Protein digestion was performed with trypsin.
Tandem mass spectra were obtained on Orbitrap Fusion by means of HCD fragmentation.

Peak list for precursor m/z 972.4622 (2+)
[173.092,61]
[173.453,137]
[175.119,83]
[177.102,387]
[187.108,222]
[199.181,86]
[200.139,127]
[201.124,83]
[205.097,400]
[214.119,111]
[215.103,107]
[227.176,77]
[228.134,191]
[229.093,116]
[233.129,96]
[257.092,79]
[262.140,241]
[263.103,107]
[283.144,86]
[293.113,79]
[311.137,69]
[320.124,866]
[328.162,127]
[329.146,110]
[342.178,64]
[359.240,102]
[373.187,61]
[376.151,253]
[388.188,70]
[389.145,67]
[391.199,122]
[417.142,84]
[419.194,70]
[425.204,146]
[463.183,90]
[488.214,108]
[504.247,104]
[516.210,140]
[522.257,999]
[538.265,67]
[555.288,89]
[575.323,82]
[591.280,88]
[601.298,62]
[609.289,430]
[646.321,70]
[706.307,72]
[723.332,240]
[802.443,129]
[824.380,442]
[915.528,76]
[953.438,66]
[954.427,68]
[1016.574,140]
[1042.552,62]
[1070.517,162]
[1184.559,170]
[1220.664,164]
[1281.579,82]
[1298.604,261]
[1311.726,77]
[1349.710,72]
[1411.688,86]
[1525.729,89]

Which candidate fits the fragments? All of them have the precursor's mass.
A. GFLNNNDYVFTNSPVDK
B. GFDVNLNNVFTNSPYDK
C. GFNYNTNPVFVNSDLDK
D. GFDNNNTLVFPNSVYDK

Chosen: B (GFDVNLNNVFTNSPYDK). Matching the b and y ions to the spectrum gives 3 for A, 15 for B, 2 for C and 4 for D.

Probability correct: 0.99
Ions assigned: 522.257 [y4], 320.124 [b3], 824.380 [y7], 609.289 [y5], 205.097 [b2], 177.102 [a2], 1298.604 [y11], 376.151 [int(PYD)], 262.140 [y2], 723.332 [y6], 187.108 [int(DV-CO)], 228.134 [int(NL)], 1184.559 [y10], 1070.517 [y9], 425.204 [y3], 516.210 [b5-NH3], 328.162 [int(NNV)], 200.139 [int(NL-CO)], 391.199 [a4], 229.093 [int(NN)], 214.119 [int(VN)], 329.146 [int(DVN)], 263.103 [int(FD)], 215.103 [int(DV)], 504.247 [y4-H2O], 463.183 [int(SPYD)], 1525.729 [y13], 591.280 [y5-H2O], 1411.688 [y12], 1281.579 [y11-NH3], 706.307 [y6-NH3], 646.321 [b6], 419.194 [b4], 954.427 [y8-NH3], 953.438 [y8-H2O], 342.178 [int(NLN)]